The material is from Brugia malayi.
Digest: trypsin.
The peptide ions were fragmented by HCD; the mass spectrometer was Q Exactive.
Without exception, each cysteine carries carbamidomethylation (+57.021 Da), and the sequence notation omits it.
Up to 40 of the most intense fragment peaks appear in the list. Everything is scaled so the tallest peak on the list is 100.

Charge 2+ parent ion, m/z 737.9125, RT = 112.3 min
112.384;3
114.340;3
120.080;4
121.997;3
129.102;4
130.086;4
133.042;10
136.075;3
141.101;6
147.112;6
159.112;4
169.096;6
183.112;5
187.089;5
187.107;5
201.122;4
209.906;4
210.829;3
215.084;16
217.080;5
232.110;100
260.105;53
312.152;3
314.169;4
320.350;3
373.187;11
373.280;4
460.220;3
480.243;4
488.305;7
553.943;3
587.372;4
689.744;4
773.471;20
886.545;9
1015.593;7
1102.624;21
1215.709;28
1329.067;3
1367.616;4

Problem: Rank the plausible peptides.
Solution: CVLSEISVVDLLK
Reliability: very strong

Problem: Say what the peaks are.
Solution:
mz,ion
232.110,a2+
260.105,b2+
1215.709,y11+
1102.624,y10+
773.471,y7+
373.187,b3+
133.042,a1+
1015.593,y9+
488.305,y4+
169.096,internal SV-H2O
147.112,y1+
217.080,internal SE
187.107,internal SV
183.112,internal LS-H2O
159.112,internal SV-CO
129.102,y1-H2O+
201.122,internal LS
587.372,y5+
314.169,internal VVD
373.280,y3+
130.086,y1-NH3+
460.220,b4+